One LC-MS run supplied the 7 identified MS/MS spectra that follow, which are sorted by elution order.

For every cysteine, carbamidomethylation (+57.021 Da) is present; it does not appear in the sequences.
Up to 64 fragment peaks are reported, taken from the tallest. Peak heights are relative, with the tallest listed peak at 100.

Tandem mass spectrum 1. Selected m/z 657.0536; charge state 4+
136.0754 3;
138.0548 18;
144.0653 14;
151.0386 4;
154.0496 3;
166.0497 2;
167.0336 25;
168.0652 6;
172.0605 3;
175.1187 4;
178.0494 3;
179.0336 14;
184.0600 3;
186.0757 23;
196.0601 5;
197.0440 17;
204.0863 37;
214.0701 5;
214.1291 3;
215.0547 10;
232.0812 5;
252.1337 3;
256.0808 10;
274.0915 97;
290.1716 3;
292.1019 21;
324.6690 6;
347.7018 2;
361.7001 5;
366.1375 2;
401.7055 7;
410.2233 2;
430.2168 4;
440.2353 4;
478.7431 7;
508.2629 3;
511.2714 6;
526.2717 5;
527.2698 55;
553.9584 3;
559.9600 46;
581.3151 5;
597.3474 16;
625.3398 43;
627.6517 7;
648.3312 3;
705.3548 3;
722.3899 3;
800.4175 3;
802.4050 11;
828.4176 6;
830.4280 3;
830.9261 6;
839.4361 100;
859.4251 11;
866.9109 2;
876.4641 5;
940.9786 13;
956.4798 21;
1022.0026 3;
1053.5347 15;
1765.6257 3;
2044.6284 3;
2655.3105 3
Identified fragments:
- y1+, 175.1187
- y3+, 440.2353
- y4+, 511.2714
- y5+, 648.3312
- y5++, 324.6690
- y6+, 705.3548
- y7+, 802.4050
- y7++, 401.7055
- y8+, 859.4251
- y8++, 430.2168
- y9+, 956.4798
- y9++, 478.7431
- y10+, 1053.5347
- y10++, 527.2698
- b2+, 214.1291
- b6+, 526.2717
- b7+, 625.3398
- b8+, 722.3899
- b8++, 361.7001
- b9++, 410.2233
- b10+, 876.4641
- b6-H2O+, 508.2629
- a7+, 597.3474
- HexNAc fragment, 138.0548
- HexNAc fragment, 144.0653
- HexNAc-2H2O, 168.0652
- HexNAc-H2O, 186.0757
- HexNAc, 204.0863
- NeuAc-H2O, 274.0915
- NeuAc, 292.1019
- HexHexNAc, 366.1375
- Y0+++, 559.9600
- Y1+++, 627.6517
- Y0++, 839.4361
- Y1++, 940.9786
- internal PPG, 252.1337
Best hit: GRGPGT(O-HexNAc1Hex1NeuAc2)VPPGPGHAHQR
Conf.: highly likely, 90%
Other possibilities: none found
PTMs: O-linked sugar of composition HexNAc1Hex1NeuAc2 on T6; Elemental formula: C107H169N31O46; Bond coverage: 11 of 16; Source protein: Adhesion G protein-coupled receptor B2 (Adgrb2, Q8CGM1)

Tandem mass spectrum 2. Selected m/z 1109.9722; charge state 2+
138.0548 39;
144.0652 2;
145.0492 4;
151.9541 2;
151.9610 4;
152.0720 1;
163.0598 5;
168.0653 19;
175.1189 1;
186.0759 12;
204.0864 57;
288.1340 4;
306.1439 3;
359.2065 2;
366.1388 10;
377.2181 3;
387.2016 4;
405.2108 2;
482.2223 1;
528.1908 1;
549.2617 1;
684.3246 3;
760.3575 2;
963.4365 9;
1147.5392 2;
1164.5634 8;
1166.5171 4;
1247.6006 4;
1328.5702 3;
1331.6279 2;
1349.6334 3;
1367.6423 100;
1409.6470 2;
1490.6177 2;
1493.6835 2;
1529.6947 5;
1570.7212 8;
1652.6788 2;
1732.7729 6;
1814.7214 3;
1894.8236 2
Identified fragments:
- y1+, 175.1189
- y5+, 549.2617
- b3+, 306.1439
- b4+, 405.2108
- b8+, 760.3575
- b3-H2O+, 288.1340
- b4-H2O+, 387.2016
- a4+, 377.2181
- HexNAc fragment, 138.0548
- HexNAc fragment, 144.0652
- HexNAc-2H2O, 168.0653
- HexNAc-H2O, 186.0759
- HexNAc, 204.0864
- HexHexNAc, 366.1388
- Hex2HexNAc, 528.1908
- Y1++, 684.3246
- Y0+, 1164.5634
- Y1+, 1367.6423
- Y2+, 1570.7212
- Y3+, 1732.7729
- Y4+, 1894.8236
Best hit: FGTVPN(HexNAc2Hex4)GSTER
Conf.: highly likely, 90%
Other possibilities: none found
PTMs: an N-glycan of composition HexNAc2Hex4 on N6; Elemental formula: C89H143N17O48; Bond coverage: 5 of 10

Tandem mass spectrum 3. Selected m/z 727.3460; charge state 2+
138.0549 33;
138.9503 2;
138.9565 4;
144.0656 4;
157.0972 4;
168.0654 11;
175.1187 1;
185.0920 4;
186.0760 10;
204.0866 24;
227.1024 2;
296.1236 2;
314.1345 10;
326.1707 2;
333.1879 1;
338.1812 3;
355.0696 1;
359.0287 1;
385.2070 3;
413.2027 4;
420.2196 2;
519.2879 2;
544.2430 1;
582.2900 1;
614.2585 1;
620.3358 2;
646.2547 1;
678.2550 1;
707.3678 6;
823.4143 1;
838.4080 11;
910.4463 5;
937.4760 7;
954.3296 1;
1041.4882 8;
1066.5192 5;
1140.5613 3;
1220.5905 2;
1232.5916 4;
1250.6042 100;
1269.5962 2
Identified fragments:
- y1+, 175.1187
- y3+, 333.1879
- y4+, 420.2196
- y5+, 519.2879
- y6+, 620.3358
- y7+, 707.3678
- y8+, 838.4080
- y9+, 937.4760
- y10+, 1066.5192
- y11++, 582.2900
- b2+, 185.0920
- b3+, 314.1345
- b4+, 413.2027
- b5+, 544.2430
- b3-H2O+, 296.1236
- a2+, 157.0972
- a4+, 385.2070
- HexNAc fragment, 138.0549
- HexNAc fragment, 144.0656
- HexNAc-2H2O, 168.0654
- HexNAc-H2O, 186.0760
- HexNAc, 204.0866
- Y0+, 1250.6042
- internal PE, 227.1024
- internal PEV, 326.1707
Best hit: SPEVMSTVSGTR + O-linked sugar of composition HexNAc1 (+203.079 Da) (site open)
Conf.: highly likely, 90%
Other possibilities: none found

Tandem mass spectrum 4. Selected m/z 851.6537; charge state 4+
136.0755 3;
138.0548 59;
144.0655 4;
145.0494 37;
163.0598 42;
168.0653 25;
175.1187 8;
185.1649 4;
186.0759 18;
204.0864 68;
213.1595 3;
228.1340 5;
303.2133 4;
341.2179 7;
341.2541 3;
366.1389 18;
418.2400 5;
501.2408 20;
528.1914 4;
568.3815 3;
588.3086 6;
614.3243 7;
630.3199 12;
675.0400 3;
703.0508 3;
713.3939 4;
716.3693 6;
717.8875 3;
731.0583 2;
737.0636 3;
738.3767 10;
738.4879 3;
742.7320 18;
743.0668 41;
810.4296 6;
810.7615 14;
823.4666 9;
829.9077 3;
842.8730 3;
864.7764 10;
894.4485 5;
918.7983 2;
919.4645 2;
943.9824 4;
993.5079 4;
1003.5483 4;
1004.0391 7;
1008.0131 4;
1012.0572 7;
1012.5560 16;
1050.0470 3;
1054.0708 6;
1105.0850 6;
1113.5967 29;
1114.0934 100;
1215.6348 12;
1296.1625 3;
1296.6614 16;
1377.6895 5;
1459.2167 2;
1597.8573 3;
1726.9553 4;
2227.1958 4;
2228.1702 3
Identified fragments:
- y1+, 175.1187
- y4+, 501.2408
- y5+, 614.3243
- y6+, 713.3939
- b3+, 341.2541
- b5+, 568.3815
- b7+, 738.4879
- HexNAc fragment, 138.0548
- HexNAc fragment, 144.0655
- HexNAc-2H2O, 168.0653
- HexNAc-H2O, 186.0759
- HexNAc, 204.0864
- HexHexNAc, 366.1389
- Hex2HexNAc, 528.1914
- Y0+++, 675.0400
- Y1+++, 742.7320
- Y2+++, 810.4296
- Y0++, 1012.0572
- Y1++, 1113.5967
- Y3++, 1296.1625
- internal LV-CO, 185.1649
- internal LV, 213.1595
- internal VQ, 228.1340
- internal LVQ, 341.2179
- imm Y, 136.0755
- Y1+++ M+1, 743.0668
- Y2+++ M+1, 810.7615
- Y0++ M+1, 1012.5560
- Y1++ M+1, 1114.0934
- Y3++ M+1, 1296.6614
Best hit: KLVQVGIYN(HexNAc2Hex6)GTHVIPNDR isolated at M+2
Conf.: highly likely, 90%
Other possibilities: none found
PTMs: an N-glycan of composition HexNAc2Hex6 on N9; Elemental formula: C142H233N29O66; Bond coverage: 7 of 17; Source protein: Glutamate receptor ionotropic, NMDA 1 (Grin1, P35438)

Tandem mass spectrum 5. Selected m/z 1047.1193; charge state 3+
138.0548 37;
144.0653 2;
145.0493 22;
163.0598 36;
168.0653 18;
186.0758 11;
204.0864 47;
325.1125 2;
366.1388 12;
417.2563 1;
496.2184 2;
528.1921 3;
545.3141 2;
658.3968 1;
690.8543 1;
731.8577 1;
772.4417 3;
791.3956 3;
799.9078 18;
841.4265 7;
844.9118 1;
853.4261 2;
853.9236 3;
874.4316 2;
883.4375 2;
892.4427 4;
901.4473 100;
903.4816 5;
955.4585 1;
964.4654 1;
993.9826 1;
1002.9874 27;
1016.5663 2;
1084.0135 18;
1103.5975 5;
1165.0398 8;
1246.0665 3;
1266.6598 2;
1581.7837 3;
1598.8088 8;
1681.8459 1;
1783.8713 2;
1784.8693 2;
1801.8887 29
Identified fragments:
- y3+, 417.2563
- y4+, 545.3141
- y5+, 658.3968
- y6+, 772.4417
- y7+, 903.4816
- y8+, 1016.5663
- y9+, 1103.5975
- y10+, 1266.6598
- y11++, 690.8543
- b4+, 496.2184
- HexNAc fragment, 138.0548
- HexNAc fragment, 144.0653
- HexNAc-2H2O, 168.0653
- HexNAc-H2O, 186.0758
- HexNAc, 204.0864
- HexHexNAc, 366.1388
- Hex2HexNAc, 528.1921
- Y0++, 799.9078
- Y1++, 901.4473
- Y2++, 1002.9874
- Y3++, 1084.0135
- Y4++, 1165.0398
- Y5++, 1246.0665
- Y0+, 1598.8088
- Y1+, 1801.8887
Best hit: FAN(HexNAc2Hex7)YSIMNLQNRK
Conf.: highly likely, 90%
Other possibilities: none found
PTMs: an N-glycan of composition HexNAc2Hex7 on N3; Elemental formula: C128H207N23O65S; Bond coverage: 9 of 12; Source protein: Glutamate receptor ionotropic, NMDA 1 (Grin1, P35438)

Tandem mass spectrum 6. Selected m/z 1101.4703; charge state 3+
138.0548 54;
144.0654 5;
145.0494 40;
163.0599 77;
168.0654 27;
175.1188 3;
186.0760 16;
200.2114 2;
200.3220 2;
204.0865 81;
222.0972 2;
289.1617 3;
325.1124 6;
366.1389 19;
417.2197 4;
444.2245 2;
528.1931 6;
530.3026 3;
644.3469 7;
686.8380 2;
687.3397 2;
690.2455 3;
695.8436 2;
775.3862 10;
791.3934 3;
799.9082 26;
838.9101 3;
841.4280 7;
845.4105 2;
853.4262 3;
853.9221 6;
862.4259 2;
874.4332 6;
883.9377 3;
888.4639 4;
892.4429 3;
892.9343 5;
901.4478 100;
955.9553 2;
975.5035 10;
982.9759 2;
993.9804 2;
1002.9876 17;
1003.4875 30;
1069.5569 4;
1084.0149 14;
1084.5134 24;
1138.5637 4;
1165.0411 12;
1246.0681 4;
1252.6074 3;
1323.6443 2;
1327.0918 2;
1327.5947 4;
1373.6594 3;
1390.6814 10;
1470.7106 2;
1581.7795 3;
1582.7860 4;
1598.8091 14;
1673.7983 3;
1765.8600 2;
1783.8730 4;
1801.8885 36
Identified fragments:
- y1+, 175.1188
- y2+, 289.1617
- y3+, 417.2197
- y4+, 530.3026
- y5+, 644.3469
- y6+, 775.3862
- y7+, 888.4639
- y8+, 975.5035
- y9+, 1138.5637
- y10+, 1252.6074
- y11+, 1323.6443
- y12+, 1470.7106
- b4-NH3+, 444.2245
- HexNAc fragment, 138.0548
- HexNAc fragment, 144.0654
- HexNAc-2H2O, 168.0654
- HexNAc-H2O, 186.0760
- HexNAc, 204.0865
- HexHexNAc, 366.1389
- Hex2HexNAc, 528.1931
- Y0++, 799.9082
- Y1++, 901.4478
- Y2++, 1002.9876
- Y3++, 1084.0149
- Y4++, 1165.0411
- Y5++, 1246.0681
- Y0+, 1598.8091
- Y1+, 1801.8885
- Y2++ M+1, 1003.4875
- Y3++ M+1, 1084.5134
Best hit: KFAN(HexNAc2Hex8)YSIMNLQNR isolated at M+1
Conf.: highly likely, 90%
Other possibilities: none found
PTMs: an N-glycan of composition HexNAc2Hex8 on N4; Elemental formula: C134H217N23O70S; Bond coverage: 12 of 12; Source protein: Glutamate receptor ionotropic, NMDA 1 (Grin1, P35438)

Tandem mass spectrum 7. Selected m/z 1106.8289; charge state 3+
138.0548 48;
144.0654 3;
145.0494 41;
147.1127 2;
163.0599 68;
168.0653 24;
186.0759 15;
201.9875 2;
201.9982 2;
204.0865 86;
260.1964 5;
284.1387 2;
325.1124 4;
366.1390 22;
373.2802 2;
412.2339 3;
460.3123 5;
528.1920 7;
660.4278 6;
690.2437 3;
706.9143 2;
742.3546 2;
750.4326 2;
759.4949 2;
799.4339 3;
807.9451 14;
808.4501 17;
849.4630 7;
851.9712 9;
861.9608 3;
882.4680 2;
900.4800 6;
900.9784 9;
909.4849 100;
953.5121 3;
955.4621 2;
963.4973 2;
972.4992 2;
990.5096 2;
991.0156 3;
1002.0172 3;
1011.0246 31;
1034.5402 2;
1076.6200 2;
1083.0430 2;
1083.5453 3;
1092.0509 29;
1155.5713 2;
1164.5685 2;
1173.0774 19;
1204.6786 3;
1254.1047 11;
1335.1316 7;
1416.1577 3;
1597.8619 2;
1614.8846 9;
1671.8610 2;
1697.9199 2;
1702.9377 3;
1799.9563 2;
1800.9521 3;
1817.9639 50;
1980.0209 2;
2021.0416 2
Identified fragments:
- y1+, 147.1127
- y2+, 260.1964
- y3+, 373.2802
- y4+, 460.3123
- y6+, 660.4278
- y7+, 759.4949
- y12++, 706.9143
- y13++, 750.4326
- b6+, 742.3546
- b8+, 955.4621
- b10+, 1155.5713
- HexNAc fragment, 138.0548
- HexNAc fragment, 144.0654
- HexNAc-2H2O, 168.0653
- HexNAc-H2O, 186.0759
- HexNAc, 204.0865
- HexHexNAc, 366.1390
- Hex2HexNAc, 528.1920
- Y0++, 807.9451
- Y1++, 909.4849
- Y2++, 1011.0246
- Y3++, 1092.0509
- Y4++, 1173.0774
- Y5++, 1254.1047
- Y0+, 1614.8846
- Y1+, 1817.9639
- Y2+, 2021.0416
- internal PW, 284.1387
- internal PWK, 412.2339
- Y0++ M+1, 808.4501
Best hit: DSPWKQN(HexNAc2Hex8)VSLSILK isolated at M+1
Conf.: highly likely, 90%
Other possibilities: none found
PTMs: an N-glycan of composition HexNAc2Hex8 on N7; Elemental formula: C137H225N21O72; Bond coverage: 9 of 13; Source protein: Glutamate receptor ionotropic, NMDA 1 (Grin1, P35438)

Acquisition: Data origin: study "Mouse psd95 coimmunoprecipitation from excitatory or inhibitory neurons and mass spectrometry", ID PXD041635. Source organism: Mus musculus. The sample: genotype: PSD95-GFP knock-in, Cre in CaMKII excitatory neurons; neuron type: excitatory; extract: GFP nanobody pull-down of PSD95 complexes. Cleaved with trypsin. Acquisition details: instrument LTQ, fragmentation HCD.